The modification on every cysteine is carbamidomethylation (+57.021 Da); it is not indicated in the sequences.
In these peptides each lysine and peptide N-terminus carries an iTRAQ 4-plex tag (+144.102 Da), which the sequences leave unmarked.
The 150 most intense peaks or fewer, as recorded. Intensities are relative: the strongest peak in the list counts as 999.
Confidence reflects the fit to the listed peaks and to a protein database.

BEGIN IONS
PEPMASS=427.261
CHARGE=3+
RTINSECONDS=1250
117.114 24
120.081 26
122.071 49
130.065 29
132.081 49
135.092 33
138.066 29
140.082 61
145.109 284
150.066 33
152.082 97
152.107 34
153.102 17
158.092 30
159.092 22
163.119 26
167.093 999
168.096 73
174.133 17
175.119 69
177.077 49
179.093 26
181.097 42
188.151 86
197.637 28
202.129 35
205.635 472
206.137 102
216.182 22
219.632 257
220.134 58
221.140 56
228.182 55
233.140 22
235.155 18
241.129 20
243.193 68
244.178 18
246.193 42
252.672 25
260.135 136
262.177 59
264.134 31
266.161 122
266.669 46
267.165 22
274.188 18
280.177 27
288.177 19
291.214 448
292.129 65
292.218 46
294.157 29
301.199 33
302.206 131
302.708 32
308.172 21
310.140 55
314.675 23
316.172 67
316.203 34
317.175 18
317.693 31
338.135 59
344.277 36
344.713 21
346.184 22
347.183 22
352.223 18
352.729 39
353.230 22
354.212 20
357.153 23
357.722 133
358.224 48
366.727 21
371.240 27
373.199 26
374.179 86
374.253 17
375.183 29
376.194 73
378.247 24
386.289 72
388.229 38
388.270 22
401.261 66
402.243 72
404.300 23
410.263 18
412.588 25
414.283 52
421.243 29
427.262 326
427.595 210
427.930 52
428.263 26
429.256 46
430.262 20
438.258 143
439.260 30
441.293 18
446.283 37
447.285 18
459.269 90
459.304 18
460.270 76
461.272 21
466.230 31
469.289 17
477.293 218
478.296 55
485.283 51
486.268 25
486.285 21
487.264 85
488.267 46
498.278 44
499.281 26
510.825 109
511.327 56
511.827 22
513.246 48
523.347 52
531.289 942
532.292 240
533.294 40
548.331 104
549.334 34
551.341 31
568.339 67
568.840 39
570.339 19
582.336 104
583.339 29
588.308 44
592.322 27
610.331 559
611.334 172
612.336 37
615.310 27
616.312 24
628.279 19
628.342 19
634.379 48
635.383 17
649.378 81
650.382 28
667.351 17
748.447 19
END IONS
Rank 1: DKVTAWK [0.99]
Modifications: only the fixed ones
Calculated mass: 1278.7661 Da
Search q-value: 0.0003
From protein: Inter-alpha-trypsin inhibitor heavy chain H1 (ITIH1, P19827)
Residues: 115-121
Measured neutral mass: 1278.761 Da
Stretches of unproven order: none
Interpreted peaks:
- 291.214: y1
- 427.262: precursor+++
- 145.109: whole tag
- 477.293: y2
- 427.595: precursor+++ isotope
- 260.135: b1
- 357.722: b4-H2O++
- 510.825: y6++
- 548.331: y3
- 649.378: y4
- 402.243: b5++
- 511.327: y6++ isotope
- 478.296: y2 isotope
- 427.930: precursor+++ 2nd isotope
- 358.224: b4-H2O++ isotope
- 292.218: y1 isotope
- 266.669: b2++
- 549.334: y3 isotope
- 316.203: b3++
- 650.382: y4 isotope
- 428.263: precursor+++ 3rd isotope
- 117.114: tag reporter
- 159.092: Imm-W
- 511.827: y6++ 2nd isotope
- 366.727: b4++
- 748.447: y5
- 274.188: y1-NH3

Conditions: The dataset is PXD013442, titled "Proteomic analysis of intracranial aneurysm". Source species: Homo sapiens. The study examines the proteomic basis of intracranial aneurysm formation, rupture and subsequent cerebral vasospasm. Pooled brain vessel tissue and serum from three patient subgroups with intracranial aneurysm and a control group without cerebrovascular disorder were compared by iTRAQ labelling, with each run holding all four groups. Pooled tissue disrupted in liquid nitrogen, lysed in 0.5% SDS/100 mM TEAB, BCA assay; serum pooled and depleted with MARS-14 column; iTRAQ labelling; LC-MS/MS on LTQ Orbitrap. Experimental condition: material: brain vessel tissue; groups in itraq mix: control and three intracranial aneurysm subgroups (pooled). The proteins underwent trypsin digestion. For these measurements the instrument was LTQ Orbitrap and fragmentation was done by HCD.